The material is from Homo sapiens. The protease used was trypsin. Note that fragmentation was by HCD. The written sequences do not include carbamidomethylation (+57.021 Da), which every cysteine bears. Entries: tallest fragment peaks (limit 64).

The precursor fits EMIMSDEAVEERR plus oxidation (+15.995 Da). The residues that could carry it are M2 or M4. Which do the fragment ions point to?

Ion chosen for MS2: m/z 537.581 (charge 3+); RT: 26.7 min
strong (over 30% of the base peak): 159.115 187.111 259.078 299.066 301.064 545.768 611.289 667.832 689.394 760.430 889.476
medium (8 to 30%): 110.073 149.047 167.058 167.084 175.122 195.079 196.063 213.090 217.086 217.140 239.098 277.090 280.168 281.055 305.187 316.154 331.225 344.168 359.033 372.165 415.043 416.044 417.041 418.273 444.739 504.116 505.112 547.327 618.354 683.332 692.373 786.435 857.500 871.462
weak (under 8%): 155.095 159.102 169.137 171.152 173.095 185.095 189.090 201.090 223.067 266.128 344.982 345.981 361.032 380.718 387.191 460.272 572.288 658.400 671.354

Fits M2, not M4: b2 at 277.090, y10^2 at 611.289 and y11^2 at 667.832. The modification sits at M2, so the peptide is EM(+15.99)IMSDEAVEERR.

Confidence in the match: very strong
Ion assignments: 175.122 (y1) | 331.225 (y2) | 460.272 (y3) | 444.739 (y7^2) | 545.768 (y9^2) | 611.289 (y10^2) | 667.832 (y11^2) | 277.090 (b2) | 572.288 (y4-NH3) | 671.354 (y5-NH3) | 213.090 (b2-CH4SO) | 259.078 (b2-H2O) | 372.165 (b3-H2O)